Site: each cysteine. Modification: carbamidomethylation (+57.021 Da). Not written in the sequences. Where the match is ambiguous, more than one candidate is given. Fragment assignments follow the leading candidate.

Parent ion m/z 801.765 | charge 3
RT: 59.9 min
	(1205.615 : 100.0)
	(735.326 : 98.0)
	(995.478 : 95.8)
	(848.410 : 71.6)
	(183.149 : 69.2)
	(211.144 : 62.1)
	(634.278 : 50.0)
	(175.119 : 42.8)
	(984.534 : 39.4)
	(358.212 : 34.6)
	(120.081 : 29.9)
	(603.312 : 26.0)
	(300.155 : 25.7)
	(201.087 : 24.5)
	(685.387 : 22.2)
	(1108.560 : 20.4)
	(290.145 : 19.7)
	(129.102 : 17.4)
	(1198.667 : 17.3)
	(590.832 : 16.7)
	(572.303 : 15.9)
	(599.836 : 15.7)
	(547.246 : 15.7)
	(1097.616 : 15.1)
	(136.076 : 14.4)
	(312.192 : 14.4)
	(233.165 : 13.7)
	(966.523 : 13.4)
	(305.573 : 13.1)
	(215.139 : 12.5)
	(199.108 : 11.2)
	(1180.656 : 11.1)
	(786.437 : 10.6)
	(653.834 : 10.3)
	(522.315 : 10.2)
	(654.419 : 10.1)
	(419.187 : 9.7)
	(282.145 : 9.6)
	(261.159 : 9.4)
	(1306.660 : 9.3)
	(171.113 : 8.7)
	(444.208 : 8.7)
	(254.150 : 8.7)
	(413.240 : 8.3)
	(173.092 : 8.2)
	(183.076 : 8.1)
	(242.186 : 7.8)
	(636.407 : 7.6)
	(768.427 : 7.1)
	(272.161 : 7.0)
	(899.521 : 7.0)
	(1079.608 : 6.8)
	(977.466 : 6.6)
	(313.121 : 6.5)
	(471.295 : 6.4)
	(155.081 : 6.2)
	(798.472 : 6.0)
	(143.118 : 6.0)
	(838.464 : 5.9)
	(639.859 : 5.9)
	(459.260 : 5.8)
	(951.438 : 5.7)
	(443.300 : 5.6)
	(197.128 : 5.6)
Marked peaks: y1 +R at 175.119, y2 +D at 290.145, y3 +E at 419.187, y4 +Q at 547.246, y5 +S at 634.278, y6 +T at 735.326, y7 +L at 848.410, y8 +F at 995.478, y9 +L at 1108.560, y10 +P at 1205.615, y10++ at 603.312, y11 +T at 1306.660, y11++ at 653.834, b2 +EA at 201.087, b3 +V at 300.155, b4 +L at 413.240, b6 +KL at 654.419, b10 at 984.534, b11 +I at 1097.616, b12 +T at 1198.667, b12++ at 599.836, y8-H2O at 977.466, b2-H2O at 183.076, b3-H2O at 282.145, b6-H2O at 636.407, b8-H2O at 838.464, b10-H2O at 966.523, b11-H2O at 1079.608, b12-H2O at 1180.656, b12-H2O++ at 590.832, a2 at 173.092, a3 at 272.161, int. AV-CO at 143.118, int. AV at 171.113, int. PL-CO at 183.149, int. IT-H2O at 197.128, int. TP at 199.108, int. PL at 211.144, int. IT at 215.139, int. LF-CO at 233.165, int. LK at 242.186, int. LF at 261.159, int. ITP at 312.192, int. PLF at 358.212, int. TPLF at 459.260, int. PLFL at 471.295, immonium F at 120.081
Match: EAVLKLSDAGITPLFLTSQEDR [confident]
Modified residues: none | Monoisotopic mass: 2402.2693 Da | Intensity explained: 87% | Cleavages seen: 16 of 21 | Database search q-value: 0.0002 | From protein: Collagen alpha-3(VI) chain (Col6a3, E9PWQ3) | Location: 2525-2546 | Precursor neutral mass: 2402.273 Da | Order taken from the database: E1-A2, K5-L6, S7-G10

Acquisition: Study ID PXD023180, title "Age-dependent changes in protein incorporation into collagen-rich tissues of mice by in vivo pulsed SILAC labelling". Sample source (organism): Mus musculus. The digestion used trypsin. The peptide ions were fragmented by HCD.